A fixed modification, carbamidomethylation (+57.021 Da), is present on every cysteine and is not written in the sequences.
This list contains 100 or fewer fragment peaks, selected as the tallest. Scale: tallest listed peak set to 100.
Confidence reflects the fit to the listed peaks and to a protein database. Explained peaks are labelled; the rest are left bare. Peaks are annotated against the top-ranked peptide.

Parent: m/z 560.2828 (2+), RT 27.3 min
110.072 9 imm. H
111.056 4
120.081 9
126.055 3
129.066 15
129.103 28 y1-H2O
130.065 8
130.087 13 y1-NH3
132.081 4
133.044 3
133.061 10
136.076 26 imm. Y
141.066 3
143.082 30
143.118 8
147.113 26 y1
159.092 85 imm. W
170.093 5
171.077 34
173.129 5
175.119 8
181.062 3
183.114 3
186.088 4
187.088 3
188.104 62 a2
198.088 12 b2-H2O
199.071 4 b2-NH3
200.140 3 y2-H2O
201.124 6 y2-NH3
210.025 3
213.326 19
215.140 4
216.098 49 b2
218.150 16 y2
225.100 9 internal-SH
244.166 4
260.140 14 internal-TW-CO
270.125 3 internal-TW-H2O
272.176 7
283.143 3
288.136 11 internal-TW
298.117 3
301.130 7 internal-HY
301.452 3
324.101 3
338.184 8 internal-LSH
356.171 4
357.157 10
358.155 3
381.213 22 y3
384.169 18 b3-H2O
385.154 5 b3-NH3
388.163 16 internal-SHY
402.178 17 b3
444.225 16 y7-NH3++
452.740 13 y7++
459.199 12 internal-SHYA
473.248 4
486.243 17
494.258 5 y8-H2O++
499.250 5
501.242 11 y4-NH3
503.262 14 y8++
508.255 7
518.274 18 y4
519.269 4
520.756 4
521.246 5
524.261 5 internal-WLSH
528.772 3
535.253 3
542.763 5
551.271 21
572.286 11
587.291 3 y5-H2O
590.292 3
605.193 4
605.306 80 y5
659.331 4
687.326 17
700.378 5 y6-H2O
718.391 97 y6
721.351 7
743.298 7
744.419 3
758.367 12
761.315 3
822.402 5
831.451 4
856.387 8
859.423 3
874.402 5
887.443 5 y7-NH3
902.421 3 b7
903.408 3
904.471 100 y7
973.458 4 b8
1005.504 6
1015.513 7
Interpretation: NTWLSHYAK
Chance of being right: 0.99
Backbone bonds with an ion: 8 of 8 | Protein: Mitochondrial adenyl nucleotide antiporter SLC25A24 (slc25a24, Q66L49) | Position in protein: 371-379 | Species: Danio rerio | Residues whose order the peaks leave open: none

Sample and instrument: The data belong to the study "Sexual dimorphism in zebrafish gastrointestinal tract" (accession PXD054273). Species sampled: Danio rerio. Experimental condition: material: gastrointestinal tract. Protease for the digest: trypsin. Acquisition: HCD on Q Exactive HF.